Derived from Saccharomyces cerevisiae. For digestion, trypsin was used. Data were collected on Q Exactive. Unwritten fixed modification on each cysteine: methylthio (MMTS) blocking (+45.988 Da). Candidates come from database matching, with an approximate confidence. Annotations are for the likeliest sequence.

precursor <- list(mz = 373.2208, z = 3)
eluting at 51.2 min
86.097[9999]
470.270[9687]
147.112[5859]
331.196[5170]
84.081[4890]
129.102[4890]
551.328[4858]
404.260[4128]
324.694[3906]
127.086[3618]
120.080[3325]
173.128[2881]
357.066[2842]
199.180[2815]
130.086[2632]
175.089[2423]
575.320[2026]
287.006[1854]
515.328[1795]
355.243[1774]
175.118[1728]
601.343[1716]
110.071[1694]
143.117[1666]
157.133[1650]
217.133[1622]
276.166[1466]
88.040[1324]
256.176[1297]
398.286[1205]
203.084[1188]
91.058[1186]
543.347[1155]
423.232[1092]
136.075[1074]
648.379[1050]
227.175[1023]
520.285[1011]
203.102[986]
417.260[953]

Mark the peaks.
[(147.112, "y1"), (404.260, "y3"), (551.328, "y4"), (276.166, "y4++"), (648.379, "y5"), (324.694, "y5++"), (256.176, "b2"), (355.243, "b3"), (470.270, "b4"), (129.102, "y1-H2O"), (130.086, "y1-NH3"), (423.232, "y7-NH3++"), (120.080, "b2-NH3++"), (84.081, "imm. K-NH3"), (88.040, "imm. D")]

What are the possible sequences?
RVVDPFTRK [99%]

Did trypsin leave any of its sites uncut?
2 skipped, after R1 and R8.